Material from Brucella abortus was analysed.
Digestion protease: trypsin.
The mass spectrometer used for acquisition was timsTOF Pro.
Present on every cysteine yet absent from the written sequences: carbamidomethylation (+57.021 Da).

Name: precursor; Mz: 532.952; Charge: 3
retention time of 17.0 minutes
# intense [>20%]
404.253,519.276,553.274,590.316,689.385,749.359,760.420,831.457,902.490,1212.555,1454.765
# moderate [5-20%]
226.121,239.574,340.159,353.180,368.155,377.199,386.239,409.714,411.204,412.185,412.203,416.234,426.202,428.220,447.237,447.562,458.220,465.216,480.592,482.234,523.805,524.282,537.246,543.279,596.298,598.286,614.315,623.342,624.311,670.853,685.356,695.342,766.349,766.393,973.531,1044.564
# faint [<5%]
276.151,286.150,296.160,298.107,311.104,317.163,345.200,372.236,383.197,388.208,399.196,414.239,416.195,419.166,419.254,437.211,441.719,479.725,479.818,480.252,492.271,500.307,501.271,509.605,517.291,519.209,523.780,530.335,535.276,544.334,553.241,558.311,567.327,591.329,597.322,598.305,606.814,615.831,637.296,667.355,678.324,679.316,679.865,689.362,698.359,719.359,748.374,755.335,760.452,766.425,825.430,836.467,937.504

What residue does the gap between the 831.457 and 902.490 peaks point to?
The residue matching the gap of 71.033 is alanine (A), residue mass 71.037.

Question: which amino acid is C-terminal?
It is lysine (K).

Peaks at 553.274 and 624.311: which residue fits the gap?
Spacing 71.037 -> alanine (A), residue mass 71.037.

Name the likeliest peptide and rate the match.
{"AAPQNAAAAAAVADKEK": "99%"}

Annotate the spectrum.
276.151 y(2); 404.253 y(3); 519.276 y(4); 590.316 y(5); 689.385 y(6); 345.200 y(6)++; 760.420 y(7); 831.457 y(8); 416.234 y(8)++; 902.490 y(9); 973.531 y(10); 1044.564 y(11); 558.311 y(12)++; 1454.765 y(15); 482.234 b(5); 553.274 b(6); 624.311 b(7); 695.342 b(8); 766.393 b(9); 386.239 y(3)-H2O; 501.271 y(4)-H2O; 606.814 y(13)-NH3++; 670.853 y(14)-NH3++; 719.359 y(15)-NH3++; 465.216 b(5)-NH3; 678.324 b(8)-NH3; 748.374 b(9)-H2O; 749.359 b(9)-NH3; 667.355 a(8); 226.121 internal PQ; 340.159 internal PQN

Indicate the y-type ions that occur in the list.
y2, y3, y4, y5, y6, y7, y8, y9, y10, y11, y12 and y15.

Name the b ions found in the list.
b5, b6, b7, b8 and b9.